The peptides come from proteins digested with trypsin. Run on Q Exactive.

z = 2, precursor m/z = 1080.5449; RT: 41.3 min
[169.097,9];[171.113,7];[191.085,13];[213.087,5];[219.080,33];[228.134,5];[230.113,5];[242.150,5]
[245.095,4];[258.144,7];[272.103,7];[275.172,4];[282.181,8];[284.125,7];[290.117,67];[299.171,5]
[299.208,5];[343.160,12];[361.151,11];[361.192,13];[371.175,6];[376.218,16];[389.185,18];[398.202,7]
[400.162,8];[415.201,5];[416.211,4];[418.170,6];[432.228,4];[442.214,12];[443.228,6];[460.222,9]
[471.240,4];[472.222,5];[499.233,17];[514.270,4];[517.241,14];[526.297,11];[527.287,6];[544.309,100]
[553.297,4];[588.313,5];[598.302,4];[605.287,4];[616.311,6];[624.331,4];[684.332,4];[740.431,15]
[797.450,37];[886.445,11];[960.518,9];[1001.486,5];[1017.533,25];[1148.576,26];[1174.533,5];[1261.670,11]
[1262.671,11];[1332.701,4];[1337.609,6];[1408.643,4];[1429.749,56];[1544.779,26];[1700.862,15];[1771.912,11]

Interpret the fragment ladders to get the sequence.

The uncharged mass of the precursor at m/z 1080.5449 (2+) is 2159.075 Da.

Reading the y ions from the C-terminus, with water plus a proton (19.018) as the start:
y2 275.172: +256.154 = a gap that may be K + Q (this step gives no order)
y3 376.218: +101.046 = T
y5 544.309: +168.091 = a gap that may be A + P (this step gives no order)
y7 740.431: +196.122 = a gap that may be P + V (this step gives no order)
y8 797.450: +57.019 = G
y9 960.518: +163.068 = Y
y10 1017.533: +57.015 = G
y11 1148.576: +131.043 = M
y12 1261.670: +113.094 = L/I
y13 1332.701: +71.031 = A
y14 1429.749: +97.048 = P
y15 1544.779: +115.030 = D
y(n) 1700.862: +156.083 = a gap that may be R, or G + V (this step gives no order)
y(n) 1771.912: +71.050 = A
Taking the last y ion from MH+ leaves 388.17 = an unread stretch

b ions read from the N-terminal end; the starting point is a proton (1.007):
b2 219.080: +218.073 = a gap that may be A + M(+15.99), or M + S (this step gives no order)
b3 290.117: +71.037 = A
b4 389.185: +99.068 = V
b5 460.222: +71.037 = A
b6 517.241: +57.019 = G
b7 616.311: +99.070 = V

Together the steps give [gap 218.073]AVAGVDPALMGYG[gap 196.122][gap 168.091]T[gap 256.154], with each open stretch written as its mass. Leu and Ile weigh the same, so both are written L.

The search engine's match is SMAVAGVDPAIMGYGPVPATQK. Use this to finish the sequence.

218.073 = SM (calculated 218.073)
196.122 = PV (calculated 196.121)
168.091 = PA (calculated 168.090)
256.154 = QK (calculated 256.154)
The whole peptide comes to 2159.075 Da, against 2159.075 measured.

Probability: 0.99
Peak labels:
275.172  y2 +QK
376.218  y3 +T
544.309  y5 +PA
740.431  y7 +PV
797.450  y8 +G
960.518  y9 +Y
1017.533  y10 +G
1148.576  y11 +M
1261.670  y12 +I
1332.701  y13 +A
1429.749  y14 +P
1544.779  y15 +D
1700.862  y17 +GV
1771.912  y18 +A
886.445  y18²⁺
219.080  b2 +SM
290.117  b3 +A
389.185  b4 +V
460.222  b5 +A
517.241  b6 +G
616.311  b7 +V
258.144  y2-NH3
526.297  y5-H2O
527.287  y5-NH3
272.103  b3-H2O
371.175  b4-H2O
442.214  b5-H2O
499.233  b6-H2O
598.302  b7-H2O
191.085  a2
361.192  a4
432.228  a5
588.313  a7
169.097  int. PA
171.113  int. AV
213.087  int. DP
228.134  int. VAG
230.113  int. TQ
242.150  int. AVA
282.181  int. PAI
284.125  int. DPA
299.171  int. AVAG
343.160  int. AGVD
398.202  int. PATQ
1262.671  y12 isotope